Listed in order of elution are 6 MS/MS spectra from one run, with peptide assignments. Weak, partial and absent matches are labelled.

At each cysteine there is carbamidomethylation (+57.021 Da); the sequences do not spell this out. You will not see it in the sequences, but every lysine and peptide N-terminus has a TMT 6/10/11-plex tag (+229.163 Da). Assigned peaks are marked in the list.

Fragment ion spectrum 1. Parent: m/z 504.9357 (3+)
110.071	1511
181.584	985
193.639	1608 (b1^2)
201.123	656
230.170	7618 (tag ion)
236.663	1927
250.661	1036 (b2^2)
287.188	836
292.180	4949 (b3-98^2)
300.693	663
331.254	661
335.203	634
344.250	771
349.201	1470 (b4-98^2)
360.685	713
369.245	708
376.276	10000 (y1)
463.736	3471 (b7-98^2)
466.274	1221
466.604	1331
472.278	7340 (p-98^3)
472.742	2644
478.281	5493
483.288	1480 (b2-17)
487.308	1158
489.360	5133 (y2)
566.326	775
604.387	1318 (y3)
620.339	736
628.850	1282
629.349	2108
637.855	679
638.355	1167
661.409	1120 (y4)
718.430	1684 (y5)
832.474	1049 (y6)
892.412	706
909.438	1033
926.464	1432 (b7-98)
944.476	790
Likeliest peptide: RNT(+79.97)NGGDIK
Assignment confidence: 99%
Competing matches: n/a
Intensity explained: 62% | From protein: Exported lipase 2 (PF3D7_1001600, Q8IK20) | Protein positions: 273-281

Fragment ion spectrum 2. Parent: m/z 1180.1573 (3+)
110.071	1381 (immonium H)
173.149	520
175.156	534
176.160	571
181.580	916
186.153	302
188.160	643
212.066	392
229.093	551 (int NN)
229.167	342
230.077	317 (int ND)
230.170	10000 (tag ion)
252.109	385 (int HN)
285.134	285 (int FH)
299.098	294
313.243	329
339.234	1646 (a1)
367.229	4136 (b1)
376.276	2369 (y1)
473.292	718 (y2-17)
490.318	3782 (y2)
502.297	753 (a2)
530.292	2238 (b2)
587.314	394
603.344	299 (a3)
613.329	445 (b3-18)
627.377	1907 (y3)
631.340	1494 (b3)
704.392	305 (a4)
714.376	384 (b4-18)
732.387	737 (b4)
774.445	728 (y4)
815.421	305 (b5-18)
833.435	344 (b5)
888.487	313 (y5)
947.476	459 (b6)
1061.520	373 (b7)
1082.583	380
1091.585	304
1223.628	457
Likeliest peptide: HYTTTNNNDDDANNDS(+79.97)SCTSNNFHNK
Assignment confidence: 30%
Competing matches: HYTTTNNNDDDANNDSSCTS(+79.97)NNFHNK (prob. 25%); HYTTTNNNDDDANNDSS(+79.97)CTSNNFHNK (prob. 20%); HYTTTNNNDDDANNDSSCT(+79.97)SNNFHNK (prob. 15%)
Same sequence; the site is what is uncertain.
From protein: Pre-mRNA-processing factor 6, putative (PF3D7_1110200, Q8IIR0) | Protein positions: 885-910

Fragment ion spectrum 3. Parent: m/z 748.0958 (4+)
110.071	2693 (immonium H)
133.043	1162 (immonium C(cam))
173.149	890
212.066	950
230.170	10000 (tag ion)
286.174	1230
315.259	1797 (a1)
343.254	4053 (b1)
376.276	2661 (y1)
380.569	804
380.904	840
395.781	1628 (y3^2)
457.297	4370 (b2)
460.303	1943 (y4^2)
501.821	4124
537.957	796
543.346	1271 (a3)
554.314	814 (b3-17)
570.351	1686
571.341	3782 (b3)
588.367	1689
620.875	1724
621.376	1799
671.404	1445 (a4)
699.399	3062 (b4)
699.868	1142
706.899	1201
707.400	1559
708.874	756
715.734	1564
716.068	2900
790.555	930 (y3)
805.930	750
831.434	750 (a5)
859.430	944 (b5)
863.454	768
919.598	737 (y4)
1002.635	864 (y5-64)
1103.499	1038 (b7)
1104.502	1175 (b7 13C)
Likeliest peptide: INNQCEDNS(+79.97)EGDTHM(+15.99)EGKK
Assignment confidence: 55%
Competing matches: INNQCEDNSEGDT(+79.97)HM(+15.99)EGKK (prob. 40%)
Same sequence; the site is what is uncertain.
From protein: Regulator of initiation factor 2 (eIF2) (PF3D7_0322400, C0H485) | Protein positions: 433-451

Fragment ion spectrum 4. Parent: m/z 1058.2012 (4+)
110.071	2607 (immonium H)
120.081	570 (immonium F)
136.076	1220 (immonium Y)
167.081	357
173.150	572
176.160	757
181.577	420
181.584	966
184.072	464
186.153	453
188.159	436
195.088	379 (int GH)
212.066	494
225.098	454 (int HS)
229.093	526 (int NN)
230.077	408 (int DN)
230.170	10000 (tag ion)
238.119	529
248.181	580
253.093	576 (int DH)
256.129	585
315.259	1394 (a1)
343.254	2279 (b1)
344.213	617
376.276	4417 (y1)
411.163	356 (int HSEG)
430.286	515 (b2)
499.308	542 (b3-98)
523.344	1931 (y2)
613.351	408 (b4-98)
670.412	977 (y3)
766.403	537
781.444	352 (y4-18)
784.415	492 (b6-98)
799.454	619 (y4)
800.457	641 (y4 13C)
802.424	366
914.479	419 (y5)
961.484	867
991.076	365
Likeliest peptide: ISS(+79.97)NGNM(+15.99)QDNNQLYDHSEGHNNYNDEDEFFK
Assignment confidence: 60%
Competing matches: ISSNGNM(+15.99)QDNNQLYDHS(+79.97)EGHNNYNDEDEFFK (prob. 15%); ISSNGNM(+15.99)QDNNQLYDHSEGHNNY(+79.97)NDEDEFFK (prob. 5%); ISSNGNM(+15.99)QDNNQLY(+79.97)DHSEGHNNYNDEDEFFK (prob. 5%)
Same sequence; the site is what is uncertain.
From protein: Serine/threonine-protein phosphatase (PF3D7_0802800, Q8IAM8) | Protein positions: 457-487

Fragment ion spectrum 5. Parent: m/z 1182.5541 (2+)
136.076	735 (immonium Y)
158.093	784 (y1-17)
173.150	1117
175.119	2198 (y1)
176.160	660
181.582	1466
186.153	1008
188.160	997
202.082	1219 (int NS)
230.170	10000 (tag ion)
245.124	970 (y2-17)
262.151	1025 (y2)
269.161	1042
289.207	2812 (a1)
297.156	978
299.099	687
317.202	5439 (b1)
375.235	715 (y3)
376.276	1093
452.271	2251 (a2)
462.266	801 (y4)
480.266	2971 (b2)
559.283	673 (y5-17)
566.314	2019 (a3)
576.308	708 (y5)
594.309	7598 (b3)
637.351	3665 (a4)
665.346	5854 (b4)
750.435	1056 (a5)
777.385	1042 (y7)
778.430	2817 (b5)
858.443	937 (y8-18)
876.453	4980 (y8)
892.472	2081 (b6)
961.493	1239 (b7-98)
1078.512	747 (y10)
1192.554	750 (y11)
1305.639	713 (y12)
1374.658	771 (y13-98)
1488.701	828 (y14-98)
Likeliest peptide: SYNALNS(+79.97)LNSDVSNNSISR
Assignment confidence: 99%
Competing matches: n/a
Intensity explained: 89% | From protein: Uncharacterized protein (PF3D7_0813000, A0A5K1K7Z9) | Protein positions: 564-582

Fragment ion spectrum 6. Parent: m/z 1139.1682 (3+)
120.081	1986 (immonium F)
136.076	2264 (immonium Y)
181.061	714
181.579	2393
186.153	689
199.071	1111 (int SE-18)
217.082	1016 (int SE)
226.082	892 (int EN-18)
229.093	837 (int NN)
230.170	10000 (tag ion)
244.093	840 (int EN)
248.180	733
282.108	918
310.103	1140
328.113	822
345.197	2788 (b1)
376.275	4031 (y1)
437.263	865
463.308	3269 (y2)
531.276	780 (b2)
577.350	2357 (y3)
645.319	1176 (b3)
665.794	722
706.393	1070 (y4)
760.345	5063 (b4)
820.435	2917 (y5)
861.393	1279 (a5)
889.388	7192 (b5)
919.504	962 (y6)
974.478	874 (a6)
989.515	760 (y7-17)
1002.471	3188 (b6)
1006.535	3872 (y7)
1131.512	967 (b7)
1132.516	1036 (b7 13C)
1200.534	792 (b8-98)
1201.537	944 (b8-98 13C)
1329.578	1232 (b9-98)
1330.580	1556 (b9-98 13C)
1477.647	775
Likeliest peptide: DWNDEIES(+79.97)EFYSEENNVSVNENSK
Assignment confidence: 75%
Competing matches: DWNDEIESEFYS(+79.97)EENNVSVNENSK (prob. 15%); DWNDEIESEFY(+79.97)SEENNVSVNENSK (prob. 5%)
Same sequence; the site is what is uncertain.
From protein: Basal complex protein BCP1 (PF3D7_1436200, Q8ILA2) | Protein positions: 13-36

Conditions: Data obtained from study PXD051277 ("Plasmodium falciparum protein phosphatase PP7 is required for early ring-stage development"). Source organism: Plasmodium falciparum 3D7. Sample details: strain: 3D7 DiCre PP7-HA:loxP; material: schizonts (saponin-lysed parasite pellet); medium: RPMI 1640 with Albumax II in human erythrocytes; extract: SMOAC phosphopeptide enrichment, basic reversed-phase fractionation; tmt channels: vehicle (DMSO) vs rapamycin-induced PP7 disruption, 5 each; fraction: fraction 4. Protease: trypsin. Acquisition: HCD on Orbitrap Eclipse.